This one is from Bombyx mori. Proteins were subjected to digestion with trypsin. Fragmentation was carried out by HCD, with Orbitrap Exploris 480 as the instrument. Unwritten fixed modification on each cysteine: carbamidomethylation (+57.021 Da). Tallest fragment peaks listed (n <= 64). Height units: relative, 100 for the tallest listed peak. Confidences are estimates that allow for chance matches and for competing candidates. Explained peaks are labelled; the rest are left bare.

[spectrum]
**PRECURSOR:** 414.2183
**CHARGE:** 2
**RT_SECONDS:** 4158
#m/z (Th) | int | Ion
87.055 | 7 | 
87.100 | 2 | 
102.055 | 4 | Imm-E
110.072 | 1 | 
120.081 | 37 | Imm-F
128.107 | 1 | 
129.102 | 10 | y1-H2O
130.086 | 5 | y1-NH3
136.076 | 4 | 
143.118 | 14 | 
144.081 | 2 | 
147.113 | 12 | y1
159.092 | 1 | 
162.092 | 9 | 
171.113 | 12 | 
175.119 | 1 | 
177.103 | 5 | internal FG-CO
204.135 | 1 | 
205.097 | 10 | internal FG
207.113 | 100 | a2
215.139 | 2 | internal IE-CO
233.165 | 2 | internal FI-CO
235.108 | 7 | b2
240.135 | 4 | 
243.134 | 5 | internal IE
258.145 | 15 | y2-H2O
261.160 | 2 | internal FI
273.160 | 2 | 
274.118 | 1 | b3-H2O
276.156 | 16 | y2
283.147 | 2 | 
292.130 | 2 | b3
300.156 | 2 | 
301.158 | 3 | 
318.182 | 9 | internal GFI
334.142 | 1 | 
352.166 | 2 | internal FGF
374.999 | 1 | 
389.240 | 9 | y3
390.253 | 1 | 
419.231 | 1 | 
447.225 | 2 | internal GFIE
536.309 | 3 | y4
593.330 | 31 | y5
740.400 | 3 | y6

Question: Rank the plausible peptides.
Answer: SFGFIEK [0.99]

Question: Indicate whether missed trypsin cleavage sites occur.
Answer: No.

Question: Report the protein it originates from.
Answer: Luciferin 4-monooxygenase (101735849, A0A8R2R2D4), residues 139 to 145.